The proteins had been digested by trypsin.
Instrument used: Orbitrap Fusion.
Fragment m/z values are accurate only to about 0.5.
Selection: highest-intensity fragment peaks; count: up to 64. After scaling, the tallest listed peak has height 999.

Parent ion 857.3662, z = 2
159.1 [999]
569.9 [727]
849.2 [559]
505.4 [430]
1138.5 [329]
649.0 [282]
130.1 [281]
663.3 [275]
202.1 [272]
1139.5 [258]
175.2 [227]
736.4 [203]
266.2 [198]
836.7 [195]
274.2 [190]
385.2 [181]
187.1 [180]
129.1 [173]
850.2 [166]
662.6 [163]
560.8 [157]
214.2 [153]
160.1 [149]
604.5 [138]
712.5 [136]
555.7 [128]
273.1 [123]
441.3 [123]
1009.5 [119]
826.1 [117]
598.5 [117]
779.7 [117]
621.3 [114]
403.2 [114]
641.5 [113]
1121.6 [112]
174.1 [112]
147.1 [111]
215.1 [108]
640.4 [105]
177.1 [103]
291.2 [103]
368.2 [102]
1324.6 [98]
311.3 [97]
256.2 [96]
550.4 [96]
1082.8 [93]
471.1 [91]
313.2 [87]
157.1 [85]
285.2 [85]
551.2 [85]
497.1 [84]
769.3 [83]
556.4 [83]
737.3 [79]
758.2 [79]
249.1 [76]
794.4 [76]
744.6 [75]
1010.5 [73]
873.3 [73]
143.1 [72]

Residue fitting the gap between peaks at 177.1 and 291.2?
gap=114.1; residue=asparagine (N); residue mass=114.0

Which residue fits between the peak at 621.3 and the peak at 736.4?
The gap amounts to 115.1; the matching residue is aspartate (D) at residue mass 115.0.

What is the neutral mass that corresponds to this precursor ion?
The value is 1712.718 Da, the product of (m/z − 1.00728) and 2.

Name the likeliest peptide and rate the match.
HQHFADGTDEWVNSA
Assignment confidence: firm

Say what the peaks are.
* 159.1 = W immonium
* 569.9 = b10++
* 849.2 = prec-NH3++
* 505.4 = b9++
* 1138.5 = b10
* 1139.5 = b10 13C
* 736.4 = b6
* 266.2 = b2
* 274.2 = y3-NH3
* 385.2 = b3-H2O
* 712.5 = b12++
* 273.1 = y3-H2O
* 1009.5 = b9
* 621.3 = b5
* 403.2 = b3
* 177.1 = y2
* 291.2 = y3
* 1324.6 = b11
* 550.4 = b4
* 737.3 = b6 13C
* 249.1 = b2-NH3
* 1010.5 = b9 13C